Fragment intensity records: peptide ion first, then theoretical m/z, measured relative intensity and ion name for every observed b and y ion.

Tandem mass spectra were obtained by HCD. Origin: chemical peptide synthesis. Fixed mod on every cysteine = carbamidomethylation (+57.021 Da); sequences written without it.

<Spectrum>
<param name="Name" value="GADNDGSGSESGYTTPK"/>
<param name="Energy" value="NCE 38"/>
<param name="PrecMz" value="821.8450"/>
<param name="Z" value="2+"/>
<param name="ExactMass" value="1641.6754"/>
<mz_values>129.066 147.113 244.093 244.166 345.213 358.136 446.261 473.163 609.324 666.346 753.378 882.420 969.452 1026.474 1113.506 1170.527 1285.554</mz_values>
<intensity_values>21 15 19 100 30 4 19 6 9 17 25 14 13 31 12 20 7</intensity_values>
<label>"b2" "y1" "b3" "y2" "y3" "b4" "y4" "b5" "y5" "y6" "y7" "y8" "y9" "y10" "y11" "y12" "y13"</label>
</Spectrum>

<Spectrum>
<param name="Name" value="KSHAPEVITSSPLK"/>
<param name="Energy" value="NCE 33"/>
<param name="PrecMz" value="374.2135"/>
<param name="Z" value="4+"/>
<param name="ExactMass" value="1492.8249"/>
<mz_values>147.113 179.128 212.619 216.134 222.644 260.197 261.145 288.164 325.666 353.193 357.250 375.201 424.230 431.743 444.282 482.267 531.314 569.299 632.361 650.326 749.394 862.478</mz_values>
<intensity_values>62 22 2 18 4 31 4 2 49 16 98 100 18 15 27 2 35 4 22 38 40 2</intensity_values>
<label>"y1" "y3^2" "b4^2" "b2" "y4^2" "y2" "b5^2" "b8^3" "b6^2" "b3" "y3" "b7^2" "b4" "b8^2" "y4" "b9^2" "y5" "b11^2" "y6" "b6" "b7" "b8"</label>
</Spectrum>

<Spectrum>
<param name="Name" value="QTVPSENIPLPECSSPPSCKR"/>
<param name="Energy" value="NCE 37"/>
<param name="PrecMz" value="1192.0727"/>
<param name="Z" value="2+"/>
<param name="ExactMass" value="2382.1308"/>
<mz_values>175.119 230.114 329.182 513.267 647.329 652.790 744.382 831.414 869.436 918.446 1078.477 1207.519 1304.572 1417.656 1514.709</mz_values>
<intensity_values>13 17 11 29 4 10 38 12 8 10 18 6 55 6 100</intensity_values>
<label>"y1" "b2" "b3" "b5" "y5" "y11^2" "y6" "y7" "b8" "y8" "y9" "y10" "y11" "y12" "y13"</label>
</Spectrum>

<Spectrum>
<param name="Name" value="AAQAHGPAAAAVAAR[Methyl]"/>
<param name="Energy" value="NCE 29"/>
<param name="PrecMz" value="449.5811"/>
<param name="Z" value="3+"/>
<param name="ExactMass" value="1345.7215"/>
<mz_values>143.081 189.135 215.642 260.172 271.140 317.159 331.209 352.677 388.196 423.714 430.277 459.233 479.236 501.314 503.283 536.258 572.352 602.831 633.310 638.349 643.389 704.347 714.426 775.385 811.478 846.422 868.500 917.459</mz_values>
<intensity_values>21 23 11 16 2 2 100 17 24 15 86 3 9 83 13 14 31 2 11 2 13 38 3 57 7 38 12 30</intensity_values>
<label>"b2" "y1" "y4^2" "y2" "b3" "b7^2" "y3" "b8^2" "b9^2" "b10^2" "y4" "b11^2" "b5" "y5" "y11^2" "b6" "y6" "y13^2" "b7" "y14^2" "y7" "b8" "y8" "b9" "y9" "b10" "y10" "b11"</label>
</Spectrum>

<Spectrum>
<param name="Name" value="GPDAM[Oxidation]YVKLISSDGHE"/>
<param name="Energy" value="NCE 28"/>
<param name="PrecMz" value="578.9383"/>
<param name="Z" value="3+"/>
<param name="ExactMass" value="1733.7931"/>
<mz_values>148.060 155.081 270.108 285.119 316.120 341.146 342.141 372.662 429.204 439.707 457.168 488.181 493.251 496.250 542.785 544.200 552.792 596.308 624.317 631.232 651.244 697.835 733.353 744.316 750.313 790.867 794.377 839.393 857.400 878.408 985.495 991.492 1084.563 1104.576 1247.627</mz_values>
<intensity_values>8 19 26 7 3 7 13 3 1 3 7 6 14 19 5 19 9 2 14 100 5 23 28 29 16 71 1 3 13 8 6 17 2 1 1</intensity_values>
<label>"y1" "b2" "b3" "y2" "y6^2" "b4" "y3" "y7^2" "y8^2" "b8^2" "y4" "b5" "y9^2" "b9^2" "y10^2" "y5" "b10^2" "b11^2" "y11^2" "y6" "b6" "y12^2" "y13^2" "y7" "b7" "y14^2" "b15^2" "y15^2" "y8" "b8" "y9" "b9" "y10" "b10" "y11"</label>
</Spectrum>

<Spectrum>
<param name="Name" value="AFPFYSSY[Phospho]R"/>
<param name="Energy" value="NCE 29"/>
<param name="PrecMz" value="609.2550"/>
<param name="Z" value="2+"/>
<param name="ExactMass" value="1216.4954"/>
<mz_values>219.113 316.166 418.149 451.676 500.202 505.181 573.736 592.213 755.276 902.344 999.397</mz_values>
<intensity_values>5 2 1 1 100 4 3 19 44 21 29</intensity_values>
<label>"b2" "b3" "y2" "y6^2" "y7^2" "y3" "y8^2" "y4" "y5" "y6" "y7"</label>
</Spectrum>

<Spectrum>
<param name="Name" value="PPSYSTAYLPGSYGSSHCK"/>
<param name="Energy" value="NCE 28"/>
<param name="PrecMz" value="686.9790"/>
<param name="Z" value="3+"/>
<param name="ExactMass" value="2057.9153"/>
<mz_values>147.113 282.145 307.143 419.679 444.202 445.208 463.195 491.706 531.234 532.240 540.232 596.774 618.266 633.288 675.288 704.325 838.351 867.388 925.383 980.472 982.405 1079.458</mz_values>
<intensity_values>2 2 5 3 2 5 4 1 12 4 100 7 4 3 17 29 10 48 8 40 15 56</intensity_values>
<label>"y1" "b3" "y2" "y7^2" "y3" "b4" "y8^2" "y9^2" "y4" "b5" "y10^2" "y11^2" "y5" "b6" "y6" "b7" "y7" "b8" "y8" "b9" "y9" "y10"</label>
</Spectrum>

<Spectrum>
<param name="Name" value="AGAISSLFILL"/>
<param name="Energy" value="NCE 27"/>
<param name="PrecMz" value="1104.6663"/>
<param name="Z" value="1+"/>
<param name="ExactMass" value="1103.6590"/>
<mz_values>200.103 245.186 313.187 358.270 400.219 487.251 505.338 600.335 747.404 860.488 973.572</mz_values>
<intensity_values>4 5 15 2 15 25 2 38 100 66 20</intensity_values>
<label>"b3" "y2" "b4" "y3" "b5" "b6" "y4" "b7" "b8" "b9" "b10"</label>
</Spectrum>

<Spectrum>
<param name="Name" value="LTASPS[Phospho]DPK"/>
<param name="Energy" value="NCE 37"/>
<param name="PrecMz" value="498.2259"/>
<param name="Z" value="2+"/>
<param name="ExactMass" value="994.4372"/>
<mz_values>147.113 215.139 244.166 359.193 373.208 710.276 781.313 882.360</mz_values>
<intensity_values>10 15 100 7 1 2 2 2</intensity_values>
<label>"y1" "b2" "y2" "y3" "b4" "y6" "y7" "y8"</label>
</Spectrum>

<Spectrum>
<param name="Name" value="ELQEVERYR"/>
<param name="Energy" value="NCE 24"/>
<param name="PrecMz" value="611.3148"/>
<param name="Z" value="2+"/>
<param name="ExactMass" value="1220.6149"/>
<mz_values>175.119 243.134 338.182 361.701 371.193 426.222 490.251 494.283 500.235 546.793 599.304 623.326 722.394 728.346 979.496 1047.510</mz_values>
<intensity_values>34 3 11 14 9 5 17 46 9 100 8 5 12 16 2 17</intensity_values>
<label>"y1" "b2" "y2" "y5^2" "b3" "y6^2" "y7^2" "y3" "b4" "y8^2" "b5" "y4" "y5" "b6" "y7" "b8"</label>
</Spectrum>

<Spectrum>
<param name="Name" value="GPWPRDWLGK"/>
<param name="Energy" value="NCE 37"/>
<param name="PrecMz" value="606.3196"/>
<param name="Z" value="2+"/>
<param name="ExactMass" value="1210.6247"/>
<mz_values>147.113 155.081 204.134 317.218 341.161 355.174 436.243 448.214 503.298 504.756 529.283 577.809 594.315 618.325 709.342 774.426 871.478 895.421 1008.505 1057.558 1065.526</mz_values>
<intensity_values>41 69 72 11 10 3 5 3 9 2 3 2 4 3 35 6 100 30 25 27 17</intensity_values>
<label>"y1" "b2" "y2" "y3" "b3" "b6^2" "y7^2" "b7^2" "y4" "b8^2" "y8^2" "y9^2" "b5" "y5" "b6" "y6" "y7" "b7" "b8" "y8" "b9"</label>
</Spectrum>